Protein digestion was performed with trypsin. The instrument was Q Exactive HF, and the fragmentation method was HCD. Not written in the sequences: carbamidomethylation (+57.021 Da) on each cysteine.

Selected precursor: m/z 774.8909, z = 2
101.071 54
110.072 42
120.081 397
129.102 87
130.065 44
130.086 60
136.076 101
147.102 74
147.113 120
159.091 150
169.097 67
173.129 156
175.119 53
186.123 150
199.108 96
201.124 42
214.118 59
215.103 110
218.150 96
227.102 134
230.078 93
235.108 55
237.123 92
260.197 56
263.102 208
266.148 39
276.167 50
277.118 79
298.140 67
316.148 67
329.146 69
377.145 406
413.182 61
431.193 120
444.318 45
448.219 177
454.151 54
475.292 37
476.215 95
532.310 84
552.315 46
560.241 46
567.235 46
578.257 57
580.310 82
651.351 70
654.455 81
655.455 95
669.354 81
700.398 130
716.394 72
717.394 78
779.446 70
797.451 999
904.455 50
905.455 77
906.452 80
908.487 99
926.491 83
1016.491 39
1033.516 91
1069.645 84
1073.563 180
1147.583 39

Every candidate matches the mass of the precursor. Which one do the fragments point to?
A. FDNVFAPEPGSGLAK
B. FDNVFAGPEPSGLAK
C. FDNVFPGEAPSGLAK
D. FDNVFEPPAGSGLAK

D, peptide FDNVFEPPAGSGLAK.

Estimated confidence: very high, 99%
Fragment ions: 120.08 (Imm-F), 129.10 (y1-18), 130.09 (y1-17), 147.11 (y1), 169.10 (int PA), 186.12 (int NV-28), 199.11 (int EP-28), 201.12 (y2-17), 214.12 (int NV), 218.15 (y2), 227.10 (int EP), 230.08 (int DN), 235.11 (a2), 263.10 (b2), 266.15 (int PPA), 277.12 (int FE), 329.15 (int DNV), 377.15 (b3), 448.22 (a4), 475.29 (y5), 476.22 (b4), 532.31 (y6), 700.40 (y8), 779.45 (y9-18), 797.45 (y9), 908.49 (y10-18), 926.49 (y10), 1073.56 (y11)